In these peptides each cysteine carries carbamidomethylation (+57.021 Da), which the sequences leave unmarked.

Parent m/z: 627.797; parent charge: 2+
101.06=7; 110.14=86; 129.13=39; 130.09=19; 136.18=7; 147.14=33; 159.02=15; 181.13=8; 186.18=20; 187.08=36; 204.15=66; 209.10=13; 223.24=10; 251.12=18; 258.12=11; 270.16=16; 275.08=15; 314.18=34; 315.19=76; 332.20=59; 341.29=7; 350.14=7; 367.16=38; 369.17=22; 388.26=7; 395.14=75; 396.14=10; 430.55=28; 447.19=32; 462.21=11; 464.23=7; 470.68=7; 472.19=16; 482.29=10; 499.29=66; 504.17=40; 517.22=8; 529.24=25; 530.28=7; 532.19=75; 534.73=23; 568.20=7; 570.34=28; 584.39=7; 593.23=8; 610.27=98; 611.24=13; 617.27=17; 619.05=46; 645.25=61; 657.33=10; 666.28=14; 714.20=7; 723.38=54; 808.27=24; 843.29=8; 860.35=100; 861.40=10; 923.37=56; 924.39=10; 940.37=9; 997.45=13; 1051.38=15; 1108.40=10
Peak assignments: immonium H at 110.14; y1-H2O at 129.13; immonium Y at 136.18; y1 at 147.14; a2 at 159.02; y2-H2O at 186.18; b2 at 187.08; y2 at 204.15; b3 at 258.12; y3-H2O at 314.18; y3-NH3 at 315.19; y3 at 332.20; a4 at 367.16; b4 at 395.14; b4 iso1 at 396.14; y4 at 447.19; b8++ at 462.21; y8++ at 499.29; b9-H2O++ at 517.22; b5 at 532.19; y9++ at 534.73; y10++ at 570.34; y5-NH3 at 593.23; y5 at 610.27; y5 iso1 at 611.24; a6 at 617.27; precursor-H2O++ at 619.05; b6 at 645.25; y6 at 723.38; b7 at 808.27; y7-NH3 at 843.29; y7 at 860.35; y7 iso1 at 861.40; b8 at 923.37; b8 iso1 at 924.39; y8 at 997.45; b9 at 1051.38; b10 at 1108.40
Assignment: DAAHHIYDQGK
How sure: 0.99
PTMs: none; Elemental formula: C54H79N17O18; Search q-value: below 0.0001

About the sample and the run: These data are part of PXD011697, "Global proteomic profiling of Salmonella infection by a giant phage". The biological source of the sample is Salmonella phage SPN3US. Sample details: material: cells; medium: M9CA medium with glucose. Proteins were subjected to digestion with trypsin. Instrument = Orbitrap Fusion Lumos. Fragment tolerance: 0.5 m/z.